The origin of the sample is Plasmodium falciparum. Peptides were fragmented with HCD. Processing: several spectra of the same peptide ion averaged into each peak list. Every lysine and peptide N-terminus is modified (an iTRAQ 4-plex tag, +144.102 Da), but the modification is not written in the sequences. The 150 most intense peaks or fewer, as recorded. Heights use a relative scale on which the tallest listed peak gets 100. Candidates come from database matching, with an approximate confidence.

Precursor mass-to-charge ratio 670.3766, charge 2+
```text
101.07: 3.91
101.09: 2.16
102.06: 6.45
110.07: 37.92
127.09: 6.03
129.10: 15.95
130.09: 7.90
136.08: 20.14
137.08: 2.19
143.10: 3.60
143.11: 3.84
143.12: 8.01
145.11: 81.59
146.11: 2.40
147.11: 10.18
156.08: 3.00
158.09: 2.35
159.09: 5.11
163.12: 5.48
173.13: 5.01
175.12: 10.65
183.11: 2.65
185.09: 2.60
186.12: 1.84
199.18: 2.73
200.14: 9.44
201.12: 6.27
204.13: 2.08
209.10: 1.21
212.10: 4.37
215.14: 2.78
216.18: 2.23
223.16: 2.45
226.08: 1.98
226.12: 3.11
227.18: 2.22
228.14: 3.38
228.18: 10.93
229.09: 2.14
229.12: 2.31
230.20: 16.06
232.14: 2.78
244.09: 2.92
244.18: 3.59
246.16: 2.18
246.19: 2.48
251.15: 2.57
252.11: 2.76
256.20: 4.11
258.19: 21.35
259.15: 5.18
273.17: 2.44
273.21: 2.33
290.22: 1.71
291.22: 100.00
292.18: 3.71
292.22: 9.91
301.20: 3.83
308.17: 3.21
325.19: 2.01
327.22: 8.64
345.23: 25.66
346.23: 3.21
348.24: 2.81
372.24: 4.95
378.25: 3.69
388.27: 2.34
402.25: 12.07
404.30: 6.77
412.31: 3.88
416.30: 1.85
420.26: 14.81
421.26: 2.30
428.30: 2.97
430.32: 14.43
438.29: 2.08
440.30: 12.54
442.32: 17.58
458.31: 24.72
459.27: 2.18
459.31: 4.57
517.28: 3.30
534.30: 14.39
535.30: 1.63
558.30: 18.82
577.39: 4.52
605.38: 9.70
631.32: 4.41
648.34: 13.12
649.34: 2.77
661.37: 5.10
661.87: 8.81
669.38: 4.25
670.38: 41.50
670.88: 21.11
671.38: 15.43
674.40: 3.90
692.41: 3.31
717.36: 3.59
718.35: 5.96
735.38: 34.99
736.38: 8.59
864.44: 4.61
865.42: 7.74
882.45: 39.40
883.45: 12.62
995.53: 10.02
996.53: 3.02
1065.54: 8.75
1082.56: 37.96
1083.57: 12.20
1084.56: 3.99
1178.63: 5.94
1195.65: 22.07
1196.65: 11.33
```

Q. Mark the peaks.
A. {"102.06": "immonium E", "145.11": "whole tag", "146.11": "whole tag 13C", "173.13": "internal-SI-CO", "183.11": "internal-SI-H2O", "201.12": "internal-SI", "226.08": "internal-NE-H2O", "229.09": "internal-NN", "230.20": "a1+", "244.09": "internal-NE", "258.19": "b1+", "273.21": "y1-H2O+", "291.22": "y1+", "292.22": "y1+ 13C", "327.22": "b2-H2O+", "345.23": "b2+", "346.23": "b2+ 13C", "402.25": "y2-H2O+", "420.26": "y2+", "421.26": "y2+ 13C", "430.32": "a3+", "440.30": "b3-H2O+", "458.31": "b3+", "459.31": "b3+ 13C", "517.28": "y3-NH3+", "534.30": "y3+", "535.30": "y3+ 13C", "577.39": "a4+", "605.38": "b4+", "631.32": "y4-NH3+", "648.34": "y4+", "649.34": "y4+ 13C", "661.37": "parent-H2O++", "661.87": "parent-NH3++", "670.38": "parent++", "670.88": "parent++ 13C", "671.38": "parent++ 13C2", "674.40": "b5-H2O+", "692.41": "b5+", "717.36": "y5-H2O+", "718.35": "y5-NH3+", "735.38": "y5+", "736.38": "y5+ 13C", "864.44": "y6-H2O+", "865.42": "y6-NH3+", "882.45": "y6+", "883.45": "y6+ 13C", "995.53": "y7+", "996.53": "y7+ 13C", "1065.54": "y8-NH3+", "1082.56": "y8+", "1083.57": "y8+ 13C", "1084.56": "y8+ 13C2"}

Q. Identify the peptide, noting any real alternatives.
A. ISIFSNNEK
Estimated confidence: 99%

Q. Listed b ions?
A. b1, b2, b3, b4 and b5.